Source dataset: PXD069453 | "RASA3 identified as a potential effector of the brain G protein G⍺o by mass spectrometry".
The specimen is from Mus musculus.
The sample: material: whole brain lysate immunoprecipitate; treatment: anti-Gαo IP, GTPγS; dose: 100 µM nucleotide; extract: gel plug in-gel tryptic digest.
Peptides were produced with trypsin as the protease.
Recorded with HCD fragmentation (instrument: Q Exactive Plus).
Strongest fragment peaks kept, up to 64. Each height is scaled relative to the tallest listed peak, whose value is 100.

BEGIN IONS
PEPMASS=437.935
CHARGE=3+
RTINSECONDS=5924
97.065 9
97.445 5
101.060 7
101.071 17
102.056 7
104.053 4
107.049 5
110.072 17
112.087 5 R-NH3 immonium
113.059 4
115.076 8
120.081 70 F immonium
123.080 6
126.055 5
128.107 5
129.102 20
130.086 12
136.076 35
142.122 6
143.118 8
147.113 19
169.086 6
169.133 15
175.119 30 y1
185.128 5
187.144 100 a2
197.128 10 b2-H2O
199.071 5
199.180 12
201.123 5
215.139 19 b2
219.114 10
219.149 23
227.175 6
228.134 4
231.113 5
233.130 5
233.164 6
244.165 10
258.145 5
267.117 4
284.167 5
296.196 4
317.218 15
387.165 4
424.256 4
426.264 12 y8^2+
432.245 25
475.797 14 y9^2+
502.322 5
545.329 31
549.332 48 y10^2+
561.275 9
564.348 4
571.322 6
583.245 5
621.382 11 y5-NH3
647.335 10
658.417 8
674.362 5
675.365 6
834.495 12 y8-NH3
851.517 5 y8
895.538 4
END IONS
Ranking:
- TIFVGGVPRPLR: 90%
Mods: none
Elemental formula: C61H102N18O14
Share of listed intensity explained: 41%
Bonds covered: 4 of 11
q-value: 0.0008
Order not fixed by the main ion series: T1-I2, G5-L11